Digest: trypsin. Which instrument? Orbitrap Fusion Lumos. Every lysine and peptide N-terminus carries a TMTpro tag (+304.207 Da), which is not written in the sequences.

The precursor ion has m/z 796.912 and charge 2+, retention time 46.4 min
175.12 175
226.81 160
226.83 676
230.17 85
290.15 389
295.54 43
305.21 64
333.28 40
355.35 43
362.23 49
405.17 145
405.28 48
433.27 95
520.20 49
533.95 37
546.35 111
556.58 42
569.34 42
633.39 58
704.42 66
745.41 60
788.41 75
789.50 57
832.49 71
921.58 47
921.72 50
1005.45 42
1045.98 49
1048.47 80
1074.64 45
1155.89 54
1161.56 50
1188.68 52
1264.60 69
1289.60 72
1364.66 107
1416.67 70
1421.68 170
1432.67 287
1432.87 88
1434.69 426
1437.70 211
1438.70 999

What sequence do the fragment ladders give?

The precursor sits at m/z 796.912 with charge 2+, so the neutral mass is 1591.809 Da.

y series, C-terminal residue first, counted from water plus a proton (19.018):
y1 175.12: +156.10 = R
y2 290.15: +115.03 = D
y3 405.17: +115.02 = D
y4 520.20: +115.03 = D
Subtract the last y ion from the whole peptide (MH+): 1072.62 = a stretch of undetermined residues

b series | from N-terminus | start H+ (1.007):
b1 362.23: +361.22 = G with the terminal +304.21
b2 433.27: +71.04 = A
b3 546.35: +113.08 = L/I
b4 633.39: +87.04 = S
b5 704.42: +71.03 = A
b6 832.49: +128.07 = Q

Given the precursor mass, the b ion at 832.49 and the y ion at 520.20 break bonds that are 241.13 apart: a gap, perhaps L/I + Q

That gives GALSAQ<gap 241.13>DDDR; these steps do not settle the rest. L = Leu or Ile.

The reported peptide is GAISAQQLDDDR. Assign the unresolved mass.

241.13: QL, 241.143 by calculation
Peptide mass: 1591.813 Da (calculated).

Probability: 99%
Marked peaks: {"175.12": "y_1", "290.15": "y_2", "405.17": "y_3", "520.20": "y_4", "362.23": "b_1", "433.27": "b_2", "546.35": "b_3", "633.39": "b_4", "704.42": "b_5", "832.49": "b_6", "405.28": "a_2", "788.41": "p-NH3++", "305.21": "intact tag"}